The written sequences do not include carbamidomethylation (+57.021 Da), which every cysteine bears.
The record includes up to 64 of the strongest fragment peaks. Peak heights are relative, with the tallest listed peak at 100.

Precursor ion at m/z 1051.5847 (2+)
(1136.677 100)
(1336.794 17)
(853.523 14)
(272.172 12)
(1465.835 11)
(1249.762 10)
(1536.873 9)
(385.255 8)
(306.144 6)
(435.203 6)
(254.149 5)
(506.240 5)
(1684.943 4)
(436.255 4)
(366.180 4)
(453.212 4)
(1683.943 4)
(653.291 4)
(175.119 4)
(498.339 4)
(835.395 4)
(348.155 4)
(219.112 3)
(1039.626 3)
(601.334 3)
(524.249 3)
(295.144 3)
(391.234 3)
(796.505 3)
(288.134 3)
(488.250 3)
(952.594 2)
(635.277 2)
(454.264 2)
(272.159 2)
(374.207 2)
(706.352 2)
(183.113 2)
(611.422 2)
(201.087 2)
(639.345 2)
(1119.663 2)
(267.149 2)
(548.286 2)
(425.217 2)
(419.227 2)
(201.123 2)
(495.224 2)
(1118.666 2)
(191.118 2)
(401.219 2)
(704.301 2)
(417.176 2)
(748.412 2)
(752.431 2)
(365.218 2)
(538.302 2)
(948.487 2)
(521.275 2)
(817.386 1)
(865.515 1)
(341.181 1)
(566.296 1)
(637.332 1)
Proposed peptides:
1. ISAFFAESLPSVGGQIILPR (confidence 99%)
Molecular formula: C98H156N24O27
Calculated monoisotopic mass: 2101.1572 Da
Error: -1.1 ppm
Intensity explained: 84%
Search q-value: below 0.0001
Neutral mass: 2101.155 Da
Order not shown by the fragments: I1-S2, G14-Q15
Annotation:
175.119 y1
183.113 b2-18
191.118 int. AF-28
201.087 int. AE
201.123 b2
219.112 int. AF
254.149 b3-18
267.149 int. FF-28
272.159 b3
272.172 y2
288.134 int. SAF-18
295.144 int. FF
306.144 int. SAF
341.181 int. PSVG
348.155 int. FAE
366.180 int. AFF
385.255 y3
391.234 a4
401.219 b4-18
419.227 b4
453.212 int. SAFF
495.224 int. FFAE
498.339 y4
538.302 a5
548.286 b5-18
566.296 b5
611.422 y5
637.332 b6
796.505 y7
835.395 b8-18
853.523 y8
948.487 b9-18
952.594 y9
1039.626 y10
1118.666 y11-18
1119.663 y11-18 isotope
1136.677 y11
1249.762 y12
1336.794 y13
1465.835 y14
1536.873 y15
1683.943 y16
1684.943 y16 isotope

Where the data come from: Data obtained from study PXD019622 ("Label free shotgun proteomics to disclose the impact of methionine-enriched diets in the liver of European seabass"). The sample was prepared from Dicentrarchus labrax. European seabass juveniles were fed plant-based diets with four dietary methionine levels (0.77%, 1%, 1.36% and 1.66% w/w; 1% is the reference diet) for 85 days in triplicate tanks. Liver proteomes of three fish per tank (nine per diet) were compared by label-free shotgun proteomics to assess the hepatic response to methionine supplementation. Liver protein extracted in urea/thiourea/CHAPS, 2-D cleanup, SP3 preparation, Trypsin/LysC digestion; nanoLC on 50 cm C18 EASY-Spray column coupled to Q Exactive, positive DDA top-10 HCD; TOP3 precursor-intensity label-free quantification. Sample details: material: liver; time: 85 days of feeding. Digestion was done with trypsin. Acquisition was done on Q Exactive.